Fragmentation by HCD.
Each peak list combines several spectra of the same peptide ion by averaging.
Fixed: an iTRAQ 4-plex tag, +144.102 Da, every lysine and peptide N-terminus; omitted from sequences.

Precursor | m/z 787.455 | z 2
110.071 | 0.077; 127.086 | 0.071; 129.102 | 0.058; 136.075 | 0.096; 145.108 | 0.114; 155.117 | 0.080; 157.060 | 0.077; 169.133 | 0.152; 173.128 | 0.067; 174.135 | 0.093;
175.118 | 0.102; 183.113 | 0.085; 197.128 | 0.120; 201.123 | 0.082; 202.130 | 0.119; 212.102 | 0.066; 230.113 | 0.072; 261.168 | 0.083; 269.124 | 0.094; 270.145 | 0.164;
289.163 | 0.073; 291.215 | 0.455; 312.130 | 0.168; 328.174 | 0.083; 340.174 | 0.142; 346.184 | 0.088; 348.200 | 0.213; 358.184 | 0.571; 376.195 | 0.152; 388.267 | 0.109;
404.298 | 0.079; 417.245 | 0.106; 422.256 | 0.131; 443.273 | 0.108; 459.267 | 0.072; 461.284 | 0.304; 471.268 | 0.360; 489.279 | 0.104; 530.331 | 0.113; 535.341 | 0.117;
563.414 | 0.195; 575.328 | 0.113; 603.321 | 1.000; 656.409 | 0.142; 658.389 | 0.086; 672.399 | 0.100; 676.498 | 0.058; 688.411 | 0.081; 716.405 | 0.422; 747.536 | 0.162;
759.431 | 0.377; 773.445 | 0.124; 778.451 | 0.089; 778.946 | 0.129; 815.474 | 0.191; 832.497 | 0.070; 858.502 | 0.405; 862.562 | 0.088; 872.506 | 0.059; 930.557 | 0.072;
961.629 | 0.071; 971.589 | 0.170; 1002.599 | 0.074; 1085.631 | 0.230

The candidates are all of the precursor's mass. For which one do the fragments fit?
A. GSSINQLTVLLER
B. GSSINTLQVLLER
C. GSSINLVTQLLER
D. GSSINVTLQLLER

C
Matched b and y ions per candidate: 11 for A, 10 for B, 15 for C and 12 for D.

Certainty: 99%
Peak labels: 145.11 [whole tag], 173.13 [int. SI-28], 174.14 [a1], 175.12 [y1], 183.11 [int. SI-18], 201.12 [int. SI], 202.13 [b1], 212.10 [int. TQ-18], 230.11 [int. TQ], 261.17 [a2], 289.16 [b2], 348.20 [a3], 358.18 [b3-18], 376.20 [b3], 417.25 [y3], 461.28 [a4], 471.27 [b4-18], 489.28 [b4], 530.33 [y4], 575.33 [a5], 603.32 [b5], 658.39 [y5], 688.41 [a6], 716.41 [b6], 759.43 [y6], 778.45 [prec-18(2+)], 778.95 [prec-17(2+)], 815.47 [b7], 858.50 [y7], 971.59 [y8], 1085.63 [y9]